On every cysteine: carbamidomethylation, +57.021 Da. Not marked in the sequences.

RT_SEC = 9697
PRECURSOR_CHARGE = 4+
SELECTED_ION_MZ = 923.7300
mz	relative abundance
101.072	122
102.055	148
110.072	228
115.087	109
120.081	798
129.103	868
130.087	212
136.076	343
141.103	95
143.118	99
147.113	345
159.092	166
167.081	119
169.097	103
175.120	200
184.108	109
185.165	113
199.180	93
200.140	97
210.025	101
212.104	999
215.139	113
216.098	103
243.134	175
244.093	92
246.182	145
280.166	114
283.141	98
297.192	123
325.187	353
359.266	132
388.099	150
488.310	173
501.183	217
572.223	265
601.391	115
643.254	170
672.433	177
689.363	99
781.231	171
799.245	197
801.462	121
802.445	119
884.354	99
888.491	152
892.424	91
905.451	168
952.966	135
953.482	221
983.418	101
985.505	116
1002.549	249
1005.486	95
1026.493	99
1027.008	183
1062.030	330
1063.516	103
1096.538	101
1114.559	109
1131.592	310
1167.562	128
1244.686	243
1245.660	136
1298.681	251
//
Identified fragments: 147.113 y1 +K, 246.182 y2 +V, 359.266 y3 +L, 488.310 y4 +E, 601.391 y5 +L, 672.433 y6 +A, 801.462 y7 +E, 888.491 y8 +S, 1002.549 y9 +N, 1131.592 y10 +E, 1244.686 y11 +L, 952.966 b19++, 1026.493 b20++ +F, 1062.030 b21++ +A, 1167.562 b23++ +PN, 130.087 y1-NH3, 985.505 y9-NH3, 1114.559 y10-NH3, 129.103 a2, 141.103 int(AP-CO), 169.097 int(AP), 184.108 int(PN-CO), 212.104 int(PN), 215.139 int(LE-CO), 216.098 int(TN), 243.134 int(LE), 244.093 int(EN), 283.141 int(APN), 325.187 int(PNI), 102.055 imm(E), 120.081 imm(F), 136.076 imm(Y)
Best hit: GVIKDKYGKDATNVGDEGGFAPNILENSEALELVK isolated at M+1 [90%]
Mods: none | Molecular formula: C162H260N42O56 | Bond coverage: 15 of 34 | Precursor neutral mass: 3690.891 Da (M+1 peak) | Order not shown by the fragments: G1-G19, P22-N23

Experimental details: Organism(s): Homo sapiens. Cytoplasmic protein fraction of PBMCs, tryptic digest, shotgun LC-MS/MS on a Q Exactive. Sample conditions: material: peripheral blood mononuclear cells; treatment: inflammatory stimulation plus dexamethasone; extract: cytoplasmic proteins. Digested with trypsin. MS2 fragmentation method: HCD.